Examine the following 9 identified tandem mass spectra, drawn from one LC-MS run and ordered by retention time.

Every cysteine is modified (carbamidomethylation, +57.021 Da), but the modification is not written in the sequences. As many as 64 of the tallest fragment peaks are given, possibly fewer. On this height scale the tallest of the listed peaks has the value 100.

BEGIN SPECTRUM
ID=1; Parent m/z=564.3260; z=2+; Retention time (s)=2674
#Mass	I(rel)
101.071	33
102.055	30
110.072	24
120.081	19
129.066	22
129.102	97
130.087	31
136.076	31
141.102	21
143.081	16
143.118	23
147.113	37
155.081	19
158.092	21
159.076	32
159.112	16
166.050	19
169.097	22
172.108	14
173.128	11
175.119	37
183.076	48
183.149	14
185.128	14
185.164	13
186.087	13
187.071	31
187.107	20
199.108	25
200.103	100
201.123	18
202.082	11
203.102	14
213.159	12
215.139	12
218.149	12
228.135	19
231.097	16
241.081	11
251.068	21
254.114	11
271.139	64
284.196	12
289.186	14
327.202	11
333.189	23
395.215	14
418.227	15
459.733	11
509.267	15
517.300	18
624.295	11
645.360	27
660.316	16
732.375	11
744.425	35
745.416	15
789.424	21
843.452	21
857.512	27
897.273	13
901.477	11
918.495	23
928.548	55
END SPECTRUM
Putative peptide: AQALVQVEAAK
How sure: almost certain
Cleavages seen: 9 of 10 | Organism: Chlorella vulgaris | Residues whose order the peaks leave open: A1-Q2
Assigned peaks: y1 (147.113), y2 (218.149), y3 (289.186), y4 (418.227), y5 (517.300), y6 (645.360), y7 (744.425), y8 (857.512), y9 (928.548), b2 (200.103), b3 (271.139), y1-H2O (129.102), y1-NH3 (130.087), y2-NH3 (201.123), b2-NH3 (183.076), b3-NH3 (254.114), a2 (172.108), internal ALV (284.196), internal VQV (327.202), Q immonium (101.071), E immonium (102.055)

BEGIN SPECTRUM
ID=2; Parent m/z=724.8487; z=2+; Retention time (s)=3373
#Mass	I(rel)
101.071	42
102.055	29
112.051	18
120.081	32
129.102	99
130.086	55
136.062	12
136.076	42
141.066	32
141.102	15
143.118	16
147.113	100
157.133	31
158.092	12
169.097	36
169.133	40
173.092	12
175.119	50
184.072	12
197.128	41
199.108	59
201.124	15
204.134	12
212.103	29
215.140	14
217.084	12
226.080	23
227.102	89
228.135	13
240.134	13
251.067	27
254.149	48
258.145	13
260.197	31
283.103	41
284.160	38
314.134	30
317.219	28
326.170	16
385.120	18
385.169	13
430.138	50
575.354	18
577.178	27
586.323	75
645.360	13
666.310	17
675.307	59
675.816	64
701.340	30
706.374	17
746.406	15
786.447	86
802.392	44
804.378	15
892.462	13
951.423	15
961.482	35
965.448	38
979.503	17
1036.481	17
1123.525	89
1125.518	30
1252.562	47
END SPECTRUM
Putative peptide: VPESAYTDGPDGLK
How sure: almost certain
Cleavages seen: 11 of 13 | Organism: Chlorella vulgaris | Residues whose order the peaks leave open: G9-D11
Assigned peaks: y1 (147.113), y2 (260.197), y3 (317.219), y6 (586.323), y7 (701.340), y8 (802.392), y9 (965.448), y10 (1036.481), y11 (1123.525), y12 (1252.562), y13²⁺ (675.307), b2 (197.128), b3 (326.170), y1-H2O (129.102), y1-NH3 (130.086), y13-H2O²⁺ (666.310), a2 (169.133), internal PES (314.134), internal PESA (385.169), E immonium (102.055), Y immonium (136.076)

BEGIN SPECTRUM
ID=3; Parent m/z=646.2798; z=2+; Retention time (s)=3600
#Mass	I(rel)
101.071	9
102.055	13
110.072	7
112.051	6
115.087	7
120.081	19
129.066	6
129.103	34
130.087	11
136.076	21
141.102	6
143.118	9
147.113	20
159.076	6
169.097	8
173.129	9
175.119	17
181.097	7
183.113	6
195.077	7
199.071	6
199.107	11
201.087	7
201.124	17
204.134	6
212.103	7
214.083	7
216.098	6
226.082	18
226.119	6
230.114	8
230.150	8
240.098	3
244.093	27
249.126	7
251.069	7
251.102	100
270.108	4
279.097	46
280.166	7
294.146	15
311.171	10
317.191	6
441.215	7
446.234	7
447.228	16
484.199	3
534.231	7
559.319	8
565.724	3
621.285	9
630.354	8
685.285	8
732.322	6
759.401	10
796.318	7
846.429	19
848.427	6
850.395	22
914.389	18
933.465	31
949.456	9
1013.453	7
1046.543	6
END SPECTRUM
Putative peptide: DYVTQEDFM(ox)K
How sure: almost certain
Cleavages seen: 6 of 9 | Organism: Chlorella vulgaris | Residues whose order the peaks leave open: D1-Y2, T4-Q5, E6-D7
Assigned peaks: y1 (147.113), y2 (294.146), y3 (441.215), y5 (685.285), y7 (914.389), y8 (1013.453), b2 (279.097), y1-H2O (129.103), y1-NH3 (130.087), y2-CH4SO (230.150), y5-CH4SO (621.285), y6-NH3 (796.318), y7-CH4SO (850.395), y8-CH4SO (949.456), a2 (251.102), Q immonium (101.071), E immonium (102.055), F immonium (120.081), Y immonium (136.076)
Probable co-eluting peptide: ENISSEALEAAR, charge 2, m/z 645.32; its peaks: y1 (175.119), b2 (244.093), y3 (317.191), y4 (446.234), y5 (559.319), y6 (630.354), y7 (759.401), y8 (846.429), y9 (933.465), y10 (1046.543)

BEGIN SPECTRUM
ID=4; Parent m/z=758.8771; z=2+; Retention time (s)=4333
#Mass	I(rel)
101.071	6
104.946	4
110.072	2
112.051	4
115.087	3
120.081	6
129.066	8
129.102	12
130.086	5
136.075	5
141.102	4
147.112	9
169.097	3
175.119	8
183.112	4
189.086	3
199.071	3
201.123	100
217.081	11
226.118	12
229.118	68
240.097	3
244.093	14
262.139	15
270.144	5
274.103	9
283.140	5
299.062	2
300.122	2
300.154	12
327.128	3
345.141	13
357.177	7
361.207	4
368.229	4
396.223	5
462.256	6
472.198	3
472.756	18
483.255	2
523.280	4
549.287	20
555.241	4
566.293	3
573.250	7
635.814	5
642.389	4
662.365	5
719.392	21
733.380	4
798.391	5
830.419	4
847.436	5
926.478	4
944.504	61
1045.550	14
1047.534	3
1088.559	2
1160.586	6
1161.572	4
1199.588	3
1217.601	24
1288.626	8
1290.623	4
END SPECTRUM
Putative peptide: DLAGDTPQGLSTVDK
How sure: almost certain
Cleavages seen: 12 of 14 | Organism: Chlorella vulgaris | Residues whose order the peaks leave open: D1-L2, P7-Q8
Assigned peaks: y1 (147.112), y2 (262.139), y3 (361.207), y4 (462.256), y5 (549.287), y6 (662.365), y7 (719.392), y9 (944.504), y9²⁺ (472.756), y10 (1045.550), y10²⁺ (523.280), y11 (1160.586), y12 (1217.601), y13 (1288.626), b2 (229.118), b3 (300.154), b4 (357.177), b5 (472.198), b6 (573.250), y1-H2O (129.102), y1-NH3 (130.086), y8-NH3 (830.419), y9-H2O (926.478), y12-H2O (1199.588), y13-H2O²⁺ (635.814), b6-H2O (555.241), a2 (201.123), internal AG (129.066), internal ST (189.086), internal DT-H2O (199.071), internal DT (217.081), internal PQ (226.118), internal AGD (244.093), internal GDT (274.103), internal PQG (283.140), internal AGDT (345.141), internal PQGL (396.223), internal PQGLS (483.255), Q immonium (101.071)

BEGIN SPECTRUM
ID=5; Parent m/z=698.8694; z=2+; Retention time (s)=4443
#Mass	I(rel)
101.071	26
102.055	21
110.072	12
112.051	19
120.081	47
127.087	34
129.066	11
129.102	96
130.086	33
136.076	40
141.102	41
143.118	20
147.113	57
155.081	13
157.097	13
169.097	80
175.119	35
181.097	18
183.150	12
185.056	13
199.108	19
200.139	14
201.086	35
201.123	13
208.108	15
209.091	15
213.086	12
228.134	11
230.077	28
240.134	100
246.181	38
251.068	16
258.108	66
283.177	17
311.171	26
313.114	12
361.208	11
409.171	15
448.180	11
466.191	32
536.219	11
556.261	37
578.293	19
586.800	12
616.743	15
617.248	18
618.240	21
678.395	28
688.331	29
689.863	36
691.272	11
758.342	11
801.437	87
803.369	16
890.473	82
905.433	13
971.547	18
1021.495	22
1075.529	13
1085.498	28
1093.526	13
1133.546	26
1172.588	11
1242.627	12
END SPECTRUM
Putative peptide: QPAEGIPTELDVK
How sure: highly likely
Cleavages seen: 5 of 12 | Organism: Chlorella vulgaris | Residues whose order the peaks leave open: Q1-E4, G5-I6, P7-L10
Assigned peaks: y1 (147.113), y2 (246.181), y3 (361.208), y7 (801.437), y9 (971.547), y1-H2O (129.102), y1-NH3 (130.086), b2-H2O (208.108), b2-NH3 (209.091), b4-NH3 (409.171), b5-NH3 (466.191), b6-H2O (578.293), b9-H2O (905.433), b11-H2O (1133.546), a1 (101.071), precursor-H2O²⁺ (689.863), internal AEG (258.108), internal PTELD (556.261), E immonium (102.055)

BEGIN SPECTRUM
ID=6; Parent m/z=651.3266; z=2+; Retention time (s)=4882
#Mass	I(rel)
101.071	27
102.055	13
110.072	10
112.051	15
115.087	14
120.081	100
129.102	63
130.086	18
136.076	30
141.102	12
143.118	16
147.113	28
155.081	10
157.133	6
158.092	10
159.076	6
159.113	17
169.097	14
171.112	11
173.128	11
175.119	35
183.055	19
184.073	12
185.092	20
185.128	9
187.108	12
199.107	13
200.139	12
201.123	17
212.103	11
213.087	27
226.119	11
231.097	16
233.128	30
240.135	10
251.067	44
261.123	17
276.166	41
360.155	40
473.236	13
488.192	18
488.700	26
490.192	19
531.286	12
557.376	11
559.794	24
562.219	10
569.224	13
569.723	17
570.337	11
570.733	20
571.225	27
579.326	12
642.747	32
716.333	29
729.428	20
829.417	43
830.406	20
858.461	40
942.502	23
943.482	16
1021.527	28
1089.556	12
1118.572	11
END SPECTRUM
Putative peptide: DPFLINNPDTR
How sure: almost certain
Cleavages seen: 6 of 10 | Organism: Chlorella vulgaris | Residues whose order the peaks leave open: D1-P2, N6-D9
Assigned peaks: y1 (175.119), y2 (276.166), y6 (716.333), y7 (829.417), y8 (942.502), y9 (1089.556), b2 (213.087), b3 (360.155), b4 (473.236), y1-NH3 (158.092), a2 (185.092), F immonium (120.081)

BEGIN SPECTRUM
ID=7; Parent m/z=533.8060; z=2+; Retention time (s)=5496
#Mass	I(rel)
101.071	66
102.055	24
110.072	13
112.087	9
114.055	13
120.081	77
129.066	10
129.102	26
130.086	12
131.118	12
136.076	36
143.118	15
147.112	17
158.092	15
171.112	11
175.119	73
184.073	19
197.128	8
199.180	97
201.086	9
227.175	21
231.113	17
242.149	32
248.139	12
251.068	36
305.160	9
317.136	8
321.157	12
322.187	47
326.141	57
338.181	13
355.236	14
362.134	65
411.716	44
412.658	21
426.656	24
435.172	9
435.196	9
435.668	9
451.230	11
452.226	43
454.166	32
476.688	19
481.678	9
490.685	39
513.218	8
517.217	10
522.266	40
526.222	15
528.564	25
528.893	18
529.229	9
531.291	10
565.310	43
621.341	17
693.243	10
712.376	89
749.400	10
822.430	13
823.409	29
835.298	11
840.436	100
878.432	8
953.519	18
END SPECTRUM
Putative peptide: LLQFINYR
How sure: almost certain
Cleavages seen: 7 of 7 | Organism: Chlorella vulgaris | Residues whose order the peaks leave open: none
Assigned peaks: y1 (175.119), y2 (338.181), y3 (452.226), y4 (565.310), y5 (712.376), y6 (840.436), y7 (953.519), b2 (227.175), b3 (355.236), y1-NH3 (158.092), y2-NH3 (321.157), y3-NH3 (435.196), y6-NH3 (823.409), a2 (199.180), internal LQ (242.149), Q immonium (101.071), R-NH3 immonium (112.087), F immonium (120.081), Y immonium (136.076)

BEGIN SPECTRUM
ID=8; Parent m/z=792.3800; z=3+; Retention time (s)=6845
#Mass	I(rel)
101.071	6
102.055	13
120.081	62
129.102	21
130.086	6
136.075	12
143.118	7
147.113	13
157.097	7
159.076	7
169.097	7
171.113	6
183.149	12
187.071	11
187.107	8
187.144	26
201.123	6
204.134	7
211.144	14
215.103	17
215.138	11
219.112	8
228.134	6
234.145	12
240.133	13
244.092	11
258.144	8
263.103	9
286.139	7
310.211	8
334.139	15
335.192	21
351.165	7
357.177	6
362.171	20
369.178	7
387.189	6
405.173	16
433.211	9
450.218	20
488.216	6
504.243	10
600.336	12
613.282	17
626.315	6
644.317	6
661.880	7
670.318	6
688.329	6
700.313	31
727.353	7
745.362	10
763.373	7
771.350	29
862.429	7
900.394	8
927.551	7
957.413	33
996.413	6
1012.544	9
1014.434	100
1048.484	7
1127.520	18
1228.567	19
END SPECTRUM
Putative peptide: VDFAATTGVEGVTLGGEASYDTSK
How sure: almost certain
Cleavages seen: 18 of 23 | Organism: Chlorella vulgaris | Residues whose order the peaks leave open: V1-D2, T6-V9, E10-G11
Assigned peaks: y1 (147.113), y2 (234.145), y3 (335.192), y4 (450.218), y5 (613.282), y6 (700.313), y7 (771.350), y8 (900.394), y9 (957.413), y10 (1014.434), y11 (1127.520), y12 (1228.567), b2 (215.103), b3 (362.171), b4 (433.211), b5 (504.243), b9 (862.429), b11 (1048.484), y1-H2O (129.102), y1-NH3 (130.086), b7-H2O (688.329), a2 (187.107), internal LG-CO (143.118), internal GV (157.097), internal TG (159.076), internal LG (171.113), internal EG (187.071), internal TL-CO (187.144), internal VT (201.123), internal TL (215.138), internal FA (219.112), internal LGG (228.134), internal TGV-H2O (240.133), internal GGE (244.092), internal TGV (258.144), internal DF (263.103), internal GVE (286.139), internal DFA (334.139), internal LGGE (357.177), internal TGVE (387.189), internal DFAA (405.173), E immonium (102.055), F immonium (120.081), Y immonium (136.075)

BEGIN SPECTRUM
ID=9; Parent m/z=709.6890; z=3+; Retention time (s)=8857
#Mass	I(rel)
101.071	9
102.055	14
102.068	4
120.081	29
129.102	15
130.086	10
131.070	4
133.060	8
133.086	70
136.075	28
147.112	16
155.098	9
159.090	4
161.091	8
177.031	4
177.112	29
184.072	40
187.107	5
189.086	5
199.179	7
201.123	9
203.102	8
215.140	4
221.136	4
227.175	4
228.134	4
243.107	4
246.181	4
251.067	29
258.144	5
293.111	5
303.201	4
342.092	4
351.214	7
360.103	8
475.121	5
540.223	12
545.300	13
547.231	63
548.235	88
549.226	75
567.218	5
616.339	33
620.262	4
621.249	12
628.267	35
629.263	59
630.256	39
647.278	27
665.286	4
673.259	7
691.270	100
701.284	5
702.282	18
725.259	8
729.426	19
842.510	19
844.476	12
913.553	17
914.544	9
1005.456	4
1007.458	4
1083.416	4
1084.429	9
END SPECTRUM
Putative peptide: TSYEEDFGATLALLANQGVK
How sure: almost certain
Cleavages seen: 10 of 19 | Organism: Chlorella vulgaris | Residues whose order the peaks leave open: T1-S2, Y3-D6, F7-L11, N16-Q17
Assigned peaks: y1 (147.112), y2 (246.181), y3 (303.201), y5 (545.300), y6 (616.339), y7 (729.426), y8 (842.510), y9 (913.553), b2 (189.086), b6 (725.259), y1-H2O (129.102), y1-NH3 (130.086), b10-H2O (1083.416), a2 (161.091), Q immonium (101.071), E immonium (102.055), F immonium (120.081), Y immonium (136.075)

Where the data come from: Sample source (organism): Chlorella vulgaris. enzyme=trypsin. Mass spectrometer Q Exactive, fragmentation HCD.